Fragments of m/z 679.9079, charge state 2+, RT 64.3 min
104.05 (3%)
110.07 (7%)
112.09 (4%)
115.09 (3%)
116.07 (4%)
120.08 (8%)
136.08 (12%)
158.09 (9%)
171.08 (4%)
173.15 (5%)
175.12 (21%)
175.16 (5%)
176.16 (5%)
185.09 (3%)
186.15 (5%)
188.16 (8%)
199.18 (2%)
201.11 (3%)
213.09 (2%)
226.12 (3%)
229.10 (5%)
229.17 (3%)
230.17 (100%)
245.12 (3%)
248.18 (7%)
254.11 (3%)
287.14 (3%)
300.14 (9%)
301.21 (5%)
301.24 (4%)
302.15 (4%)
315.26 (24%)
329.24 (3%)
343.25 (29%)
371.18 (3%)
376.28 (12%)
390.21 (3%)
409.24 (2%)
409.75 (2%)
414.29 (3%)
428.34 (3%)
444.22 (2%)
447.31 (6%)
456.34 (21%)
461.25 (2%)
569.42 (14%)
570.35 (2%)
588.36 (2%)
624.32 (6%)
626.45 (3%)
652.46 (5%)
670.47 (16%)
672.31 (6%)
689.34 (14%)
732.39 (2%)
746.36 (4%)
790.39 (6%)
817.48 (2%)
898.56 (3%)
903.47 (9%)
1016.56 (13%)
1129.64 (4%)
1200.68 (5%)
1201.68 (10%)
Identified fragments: 175.12: y1, 390.21: y4, 461.25: y5, 689.34: y7, 790.39: y8, 903.47: y9, 1016.56: y10, 343.25: b1, 456.34: b2, 569.42: b3, 670.47: b4, 898.56: b6, 158.09: y1-NH3, 245.12: y2-NH3, 302.15: y3-NH3, 444.22: y5-NH3, 672.31: y7-NH3, 652.46: b4-H2O, 315.26: a1, 428.34: a2, 201.11: int PM-CO, 229.10: int PM, 287.14: int AAGS, 300.14: int PMA, 371.18: int PMAA, 104.05: imm. M, 112.09: imm. R-NH3, 230.17: intact tag
ID: (tmt)-ILLTPMAAGSR (confidence 99%)
Mass error: +4.3 ppm; Explained intensity: 67%; Source protein: Collagen alpha-1(XII) chain (Col12a1, Q60847); Protein positions: 366-376; Taxon: Mus musculus; Measured neutral mass: 1357.801 Da; Stretches of unproven order: P5-M6, A8-S10

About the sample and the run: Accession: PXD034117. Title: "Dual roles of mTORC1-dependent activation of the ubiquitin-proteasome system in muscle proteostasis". Organism of origin: Mus musculus. Sample conditions: material: skeletal muscle. Proteins were cut into peptides with trypsin. Mass spectrometer: Q Exactive HF.